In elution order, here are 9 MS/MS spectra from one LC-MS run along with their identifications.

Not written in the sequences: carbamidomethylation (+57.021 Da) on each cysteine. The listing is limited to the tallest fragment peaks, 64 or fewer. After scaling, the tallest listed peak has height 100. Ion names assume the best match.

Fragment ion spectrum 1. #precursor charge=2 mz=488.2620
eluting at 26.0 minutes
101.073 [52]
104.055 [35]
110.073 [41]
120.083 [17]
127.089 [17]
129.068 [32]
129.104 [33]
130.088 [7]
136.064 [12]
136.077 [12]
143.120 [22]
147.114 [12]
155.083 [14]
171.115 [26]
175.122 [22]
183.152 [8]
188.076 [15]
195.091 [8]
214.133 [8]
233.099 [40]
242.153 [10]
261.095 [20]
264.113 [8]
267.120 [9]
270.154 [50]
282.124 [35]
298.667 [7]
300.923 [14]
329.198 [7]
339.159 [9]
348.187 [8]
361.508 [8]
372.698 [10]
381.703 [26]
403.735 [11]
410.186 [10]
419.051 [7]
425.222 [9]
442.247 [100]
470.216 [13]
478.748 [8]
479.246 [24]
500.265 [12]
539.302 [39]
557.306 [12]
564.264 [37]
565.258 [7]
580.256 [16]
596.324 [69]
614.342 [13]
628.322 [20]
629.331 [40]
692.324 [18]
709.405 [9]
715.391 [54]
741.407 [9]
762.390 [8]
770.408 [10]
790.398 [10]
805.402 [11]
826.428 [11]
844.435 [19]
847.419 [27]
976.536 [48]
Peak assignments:
y1 +R 175.122
y5 564.264
y6 +Q 692.324
y7 +L 805.402
b2 +VA 171.115
y3-CH4SO 329.198
y5-CH4SO 500.265
y6-CH4SO 628.322
y7-CH4SO 741.407
a2 143.120
imm. Q 101.073
imm. M 104.055
Shortlist:
1. VALQGNAM(ox)R [90%]
Stretches of unproven order: V1-A2, G5-M8

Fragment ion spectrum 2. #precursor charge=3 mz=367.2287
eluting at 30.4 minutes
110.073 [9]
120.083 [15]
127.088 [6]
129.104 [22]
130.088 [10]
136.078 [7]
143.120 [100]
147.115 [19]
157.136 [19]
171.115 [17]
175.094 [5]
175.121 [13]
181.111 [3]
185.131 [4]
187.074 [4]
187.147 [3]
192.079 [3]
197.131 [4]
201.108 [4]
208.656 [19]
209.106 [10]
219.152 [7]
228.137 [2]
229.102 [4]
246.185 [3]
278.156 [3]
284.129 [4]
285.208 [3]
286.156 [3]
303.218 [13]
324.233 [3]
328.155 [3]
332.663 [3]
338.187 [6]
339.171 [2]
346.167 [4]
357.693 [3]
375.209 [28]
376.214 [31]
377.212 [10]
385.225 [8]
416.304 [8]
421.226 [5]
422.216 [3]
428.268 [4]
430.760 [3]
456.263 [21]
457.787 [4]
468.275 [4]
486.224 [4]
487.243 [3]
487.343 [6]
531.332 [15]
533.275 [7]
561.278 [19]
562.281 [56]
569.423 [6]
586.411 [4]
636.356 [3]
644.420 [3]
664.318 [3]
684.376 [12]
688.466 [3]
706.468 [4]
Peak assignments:
y1 +R 175.121
y2 +K 303.218
y3 +I 416.304
y3 2+ 208.656
y4 +D 531.332
y5 +L 644.420
b2 +RE 286.156
b3 +V 385.225
b4 +A 456.263
b6 +LD 684.376
y2-H2O 285.208
a4 428.268
Shortlist:
1. REVALDIKR [99%]
From protein: Small ribosomal subunit protein uS13 (rpsM, A0A1D2JVK1); Stretches of unproven order: R1-E2

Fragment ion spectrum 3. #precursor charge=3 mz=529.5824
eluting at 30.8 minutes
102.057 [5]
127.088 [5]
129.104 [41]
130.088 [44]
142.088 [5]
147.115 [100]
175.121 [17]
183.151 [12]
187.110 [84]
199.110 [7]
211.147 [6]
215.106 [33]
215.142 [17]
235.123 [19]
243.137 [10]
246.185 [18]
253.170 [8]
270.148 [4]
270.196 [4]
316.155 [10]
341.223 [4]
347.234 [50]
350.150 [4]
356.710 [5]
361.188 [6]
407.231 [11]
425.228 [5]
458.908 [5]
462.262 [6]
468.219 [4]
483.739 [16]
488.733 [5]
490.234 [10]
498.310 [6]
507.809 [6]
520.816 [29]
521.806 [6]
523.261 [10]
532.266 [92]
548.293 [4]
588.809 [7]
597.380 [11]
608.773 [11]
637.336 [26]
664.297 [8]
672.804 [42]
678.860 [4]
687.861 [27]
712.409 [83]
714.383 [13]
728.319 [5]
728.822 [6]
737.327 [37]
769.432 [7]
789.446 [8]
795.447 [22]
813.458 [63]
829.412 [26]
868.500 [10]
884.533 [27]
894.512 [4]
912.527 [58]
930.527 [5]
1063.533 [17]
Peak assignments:
y1 +R 175.121
y3 +AD 361.188
y4 +E 490.234
y9 2+ 608.773
y10 2+ +Q 672.804
y11 2+ +E 737.327
b2 +IE 243.137
y10-NH3 2+ 664.297
y11-H2O 2+ 728.319
a2 215.142
imm. E 102.057
y11-H2O 2+ 13C 728.822
Shortlist:
1. IEQYRYEDEADR [90%]
From protein: Peptide chain release factor 3 (prfC, A0A1D2K1X5); Stretches of unproven order: Y4-D8, A10-D11

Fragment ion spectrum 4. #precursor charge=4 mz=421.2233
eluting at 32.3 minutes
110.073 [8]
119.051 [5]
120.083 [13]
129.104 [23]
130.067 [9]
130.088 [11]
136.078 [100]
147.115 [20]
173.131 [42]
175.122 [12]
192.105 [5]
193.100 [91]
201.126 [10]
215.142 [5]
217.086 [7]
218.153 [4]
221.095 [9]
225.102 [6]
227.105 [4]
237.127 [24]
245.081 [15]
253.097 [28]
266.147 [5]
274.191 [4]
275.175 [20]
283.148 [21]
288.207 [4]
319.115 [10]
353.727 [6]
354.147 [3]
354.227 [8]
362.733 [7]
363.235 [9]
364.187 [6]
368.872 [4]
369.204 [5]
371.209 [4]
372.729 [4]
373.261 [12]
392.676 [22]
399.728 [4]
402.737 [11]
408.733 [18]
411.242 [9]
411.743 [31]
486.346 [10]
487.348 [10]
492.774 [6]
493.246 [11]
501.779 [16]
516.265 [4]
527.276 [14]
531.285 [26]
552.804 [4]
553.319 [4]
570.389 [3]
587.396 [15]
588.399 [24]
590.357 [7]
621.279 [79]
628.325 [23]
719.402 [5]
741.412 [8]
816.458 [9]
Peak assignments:
y1 +K 147.115
y5 590.357
y6 +E 719.402
y7 +P 816.458
y7 2+ 408.733
y1-H2O 129.104
y1-NH3 130.088
y7-H2O 2+ 399.728
a2 237.127
imm. Y 136.078
Shortlist:
1. YTDKTWAPETDKVK [90%]
Stretches of unproven order: Y1-A7, T10-V13

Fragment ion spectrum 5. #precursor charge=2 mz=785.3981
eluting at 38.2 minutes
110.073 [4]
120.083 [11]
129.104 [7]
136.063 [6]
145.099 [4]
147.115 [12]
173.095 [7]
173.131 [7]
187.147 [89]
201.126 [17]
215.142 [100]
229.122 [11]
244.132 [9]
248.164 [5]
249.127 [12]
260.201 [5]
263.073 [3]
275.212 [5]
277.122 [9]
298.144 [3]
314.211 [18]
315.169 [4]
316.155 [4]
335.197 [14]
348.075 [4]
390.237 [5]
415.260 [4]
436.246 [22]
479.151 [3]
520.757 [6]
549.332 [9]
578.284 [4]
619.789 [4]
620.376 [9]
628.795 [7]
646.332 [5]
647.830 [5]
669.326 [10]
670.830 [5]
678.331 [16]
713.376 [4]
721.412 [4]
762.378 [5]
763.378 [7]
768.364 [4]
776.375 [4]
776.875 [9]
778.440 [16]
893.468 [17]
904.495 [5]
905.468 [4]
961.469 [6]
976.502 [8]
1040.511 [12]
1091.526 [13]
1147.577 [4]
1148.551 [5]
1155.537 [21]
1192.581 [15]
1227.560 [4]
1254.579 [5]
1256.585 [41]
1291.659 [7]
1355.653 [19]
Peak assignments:
y1 +K 147.115
y2 +T 248.164
y3 +S 335.197
y4 +T 436.246
y5 +L 549.332
y7 +TA 721.412
y8 +G 778.440
y9 +D 893.468
y10 +M(ox) 1040.511
y10 2+ 520.757
y11 +D 1155.537
y12 +T 1256.585
y12 2+ 628.795
y13 +V 1355.653
y13 2+ 678.331
b2 +TI 215.142
b3 +V 314.211
b4 +T 415.260
y1-H2O 129.104
y10-CH4SO 976.502
y12-CH4SO 1192.581
y12-H2O 2+ 619.789
y13-CH4SO 1291.659
y13-CH4SO 2+ 646.332
y13-H2O 2+ 669.326
a2 187.147
internal TA-CO 145.099
internal TA 173.095
internal VT-CO 173.131
internal VT 201.126
internal DM(ox) 263.073
internal VTD-H2O 298.144
internal VTD 316.155
internal TDM(ox)D 479.151
Shortlist:
1. TIVTDM(ox)DGTALTSTK [99%]
From protein: Cof-type HAD-IIB family hydrolase (BTBSAS_90003, A0A1D2LPH8); Stretches of unproven order: T1-I2, T9-A10

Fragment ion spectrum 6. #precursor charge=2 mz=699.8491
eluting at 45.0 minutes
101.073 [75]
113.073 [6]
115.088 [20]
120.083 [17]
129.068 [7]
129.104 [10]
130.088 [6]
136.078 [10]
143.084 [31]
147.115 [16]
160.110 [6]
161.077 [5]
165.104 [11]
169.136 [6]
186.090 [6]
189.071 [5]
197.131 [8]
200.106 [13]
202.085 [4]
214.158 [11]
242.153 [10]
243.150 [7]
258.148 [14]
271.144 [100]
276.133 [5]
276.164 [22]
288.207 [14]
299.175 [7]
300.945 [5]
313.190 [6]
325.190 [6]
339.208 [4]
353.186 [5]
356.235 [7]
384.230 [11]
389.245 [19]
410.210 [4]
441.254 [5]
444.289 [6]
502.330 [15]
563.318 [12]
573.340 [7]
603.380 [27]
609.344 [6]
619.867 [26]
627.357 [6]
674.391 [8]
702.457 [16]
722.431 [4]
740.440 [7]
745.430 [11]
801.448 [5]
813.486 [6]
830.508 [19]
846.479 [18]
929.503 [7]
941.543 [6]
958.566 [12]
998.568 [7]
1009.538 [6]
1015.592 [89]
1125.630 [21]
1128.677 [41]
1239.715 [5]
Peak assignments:
y2 +LR 288.207
y5 +GID 573.340
y6 +T 674.391
y7 +A 745.430
y8 +T 846.479
y9 +Y 1009.538
b2 +GM 189.071
a2 161.077
imm. Y 136.078
Shortlist:
1. GMSNYTATGIDLR [90%]
Stretches of unproven order: G1-M2, S3-N4, G9-D11, L12-R13
Probably co-isolated: AAQLGQQVTLIEK [z=2] - b2 143.084, y1 147.115, b3 271.144, b4 384.230, y3 389.245, y4 502.330, y5 603.380, y7 830.508, y8 958.566, y9 1015.592, y10 1128.677

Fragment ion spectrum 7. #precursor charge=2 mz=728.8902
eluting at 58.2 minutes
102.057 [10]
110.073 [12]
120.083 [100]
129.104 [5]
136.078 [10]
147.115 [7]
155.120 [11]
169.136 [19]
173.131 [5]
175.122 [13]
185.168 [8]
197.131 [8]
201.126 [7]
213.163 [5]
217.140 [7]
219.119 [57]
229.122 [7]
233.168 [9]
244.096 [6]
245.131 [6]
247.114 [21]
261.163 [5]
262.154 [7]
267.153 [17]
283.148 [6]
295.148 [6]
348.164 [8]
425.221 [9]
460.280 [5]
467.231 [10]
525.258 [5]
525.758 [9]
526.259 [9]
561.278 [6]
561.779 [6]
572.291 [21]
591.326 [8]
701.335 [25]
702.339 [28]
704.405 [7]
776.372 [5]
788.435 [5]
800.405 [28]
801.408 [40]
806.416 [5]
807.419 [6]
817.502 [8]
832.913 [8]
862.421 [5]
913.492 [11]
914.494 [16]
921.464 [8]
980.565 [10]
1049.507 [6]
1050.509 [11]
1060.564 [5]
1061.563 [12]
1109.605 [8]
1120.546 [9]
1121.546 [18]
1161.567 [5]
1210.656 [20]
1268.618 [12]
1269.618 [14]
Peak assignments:
y1 +K 147.115
y4 +EAI 460.280
y5 +M 591.326
y6 +L 704.405
y7 +L 817.502
y8 +Y 980.565
y9 +E 1109.605
y10 +T 1210.656
b2 +M(ox)V 247.114
b3 +T 348.164
y1-H2O 129.104
a2 219.119
imm. E 102.057
imm. Y 136.078
Shortlist:
1. M(ox)VTEYLLMEAIK [90%]
Stretches of unproven order: M1-V2, E9-I11

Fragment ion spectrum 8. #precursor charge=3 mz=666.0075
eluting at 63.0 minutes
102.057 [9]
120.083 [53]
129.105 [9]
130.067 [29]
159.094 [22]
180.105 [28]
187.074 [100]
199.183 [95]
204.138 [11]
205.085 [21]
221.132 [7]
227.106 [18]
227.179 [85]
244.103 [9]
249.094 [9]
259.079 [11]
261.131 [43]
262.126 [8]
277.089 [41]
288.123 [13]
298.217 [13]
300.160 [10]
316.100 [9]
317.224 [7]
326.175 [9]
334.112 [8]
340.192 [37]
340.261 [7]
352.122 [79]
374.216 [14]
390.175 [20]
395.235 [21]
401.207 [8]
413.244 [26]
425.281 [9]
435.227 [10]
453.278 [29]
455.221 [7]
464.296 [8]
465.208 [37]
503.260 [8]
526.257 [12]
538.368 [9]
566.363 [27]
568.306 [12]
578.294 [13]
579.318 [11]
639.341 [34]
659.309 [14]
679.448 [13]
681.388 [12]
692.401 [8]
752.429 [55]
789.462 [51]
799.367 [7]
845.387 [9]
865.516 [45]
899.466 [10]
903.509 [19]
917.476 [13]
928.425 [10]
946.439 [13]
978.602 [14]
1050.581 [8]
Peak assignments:
y2 +GK 204.138
y3 +L 317.224
y4 +F 464.296
y5 +D 579.318
y6 +I 692.401
y7 +P 789.462
y7 2+ 395.235
y8 +N 903.509
y9 +F 1050.581
b7 659.309
b8 +W 845.387
b9 +T 946.439
y1-H2O 129.105
b2-NH3 227.106
b9-H2O 928.425
b9-NH3 2+ 465.208
internal GET 288.123
internal PID 326.175
imm. E 102.057
imm. F 120.083
imm. W 159.094
Shortlist:
1. DKGETGAWTFNPIDFLGK [99%]
From protein: Carbonic anhydrase (BTBSAS_10144, A0A1D2KNE6); Stretches of unproven order: D1-A7, G17-K18
Probably co-isolated: LLADPELLLM(ox)EG [z=2] - y2 205.085, b2 227.179, b3 298.217, y3 352.122, b4 413.244, y5 578.294, b6 639.341, b7 752.429, b8 865.516, y8 917.476, b9 978.602

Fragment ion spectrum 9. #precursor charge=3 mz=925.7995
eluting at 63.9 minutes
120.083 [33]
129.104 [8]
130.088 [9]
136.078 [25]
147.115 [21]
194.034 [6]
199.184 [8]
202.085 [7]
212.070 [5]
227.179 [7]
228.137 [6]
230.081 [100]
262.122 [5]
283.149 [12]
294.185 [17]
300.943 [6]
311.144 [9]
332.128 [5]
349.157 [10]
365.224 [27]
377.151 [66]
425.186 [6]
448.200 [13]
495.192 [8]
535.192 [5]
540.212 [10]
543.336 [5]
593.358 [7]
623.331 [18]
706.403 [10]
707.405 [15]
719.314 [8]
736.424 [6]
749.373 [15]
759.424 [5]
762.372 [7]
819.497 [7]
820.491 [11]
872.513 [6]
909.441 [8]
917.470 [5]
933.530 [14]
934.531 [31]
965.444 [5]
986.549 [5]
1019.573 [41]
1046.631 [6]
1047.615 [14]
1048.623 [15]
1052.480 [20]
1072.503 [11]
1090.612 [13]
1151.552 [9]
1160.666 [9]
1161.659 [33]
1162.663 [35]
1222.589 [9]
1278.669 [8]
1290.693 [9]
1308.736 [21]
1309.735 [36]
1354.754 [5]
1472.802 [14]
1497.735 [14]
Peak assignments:
y1 +K 147.115
y5 762.372
y6 +F 909.441
y7 +Y 1072.503
y11 1497.735
y11 2+ 749.373
b7 759.424
b8 +I 872.513
b9 +N 986.549
b11 +YE 1278.669
y1-H2O 129.104
y1-NH3 130.088
imm. F 120.083
imm. Y 136.078
Shortlist:
1. GKTVEMLINYEPSLQYFNEWWK [90%]
From protein: Glucose-6-phosphate isomerase (pgi, A0A1D2LA04); Stretches of unproven order: G1-L7, Y10-E11, P12-Q15, N18-W21
Probably co-isolated: SLDEGQAVSFDVEDGQR [z=2] - y8 965.444, y9 1052.480, y10 1151.552, y11 1222.589

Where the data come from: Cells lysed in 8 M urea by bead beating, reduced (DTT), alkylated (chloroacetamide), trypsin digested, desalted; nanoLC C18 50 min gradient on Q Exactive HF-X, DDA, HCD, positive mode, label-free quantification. The sample: material: bacterial cells; medium: meat simulation medium; time: exponential growth phase. Proteolysis: trypsin. Recorded with HCD fragmentation (instrument: Q Exactive HF-X).